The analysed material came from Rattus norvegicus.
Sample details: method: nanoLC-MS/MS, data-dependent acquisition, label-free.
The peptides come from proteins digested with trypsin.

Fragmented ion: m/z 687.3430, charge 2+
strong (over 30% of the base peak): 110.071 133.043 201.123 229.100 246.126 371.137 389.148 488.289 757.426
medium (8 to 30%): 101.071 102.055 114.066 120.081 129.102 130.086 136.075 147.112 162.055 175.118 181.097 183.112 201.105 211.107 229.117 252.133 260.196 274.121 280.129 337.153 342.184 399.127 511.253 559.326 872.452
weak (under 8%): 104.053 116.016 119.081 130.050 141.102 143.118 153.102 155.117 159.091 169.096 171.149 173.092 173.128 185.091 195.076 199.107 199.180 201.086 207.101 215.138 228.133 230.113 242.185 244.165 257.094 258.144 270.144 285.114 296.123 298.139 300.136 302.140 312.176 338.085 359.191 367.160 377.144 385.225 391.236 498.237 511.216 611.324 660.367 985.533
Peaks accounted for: 147.112: y1; 260.196: y2; 391.236: y3; 488.289: y4; 559.326: y5; 660.367: y6; 757.426: y7; 872.452: y8; 985.533: y9; 229.117: b2; 389.148: b3; 129.102: y1-H2O; 130.086: y1-NH3; 242.185: y2-H2O; 211.107: b2-H2O; 371.137: b3-H2O; 102.055: a1; 201.123: a2; 252.133: internal PTA-H2O; 270.144: internal PTA; 300.136: internal APM; 342.184: internal PMI; 498.237: internal PTAPM; 611.324: internal PTAPMI; 104.053: immonium M; 133.043: immonium C(cam)
Peptide call: EVC[+57.0215]LDPTAPMIK
How sure: almost certain
Also possible: none found
Modified residues: carbamidomethylation on C3 | Elemental formula: C59H100N14O19S2 | Calculated mass: 1372.6731 Da | Bond coverage: 10 of 11 | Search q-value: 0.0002 | Protein: CXC chemokine RTCK1 (Ppbp, A6KKE5) | Measured neutral mass: 1372.671 Da | Residues the ladder does not order: E1-V2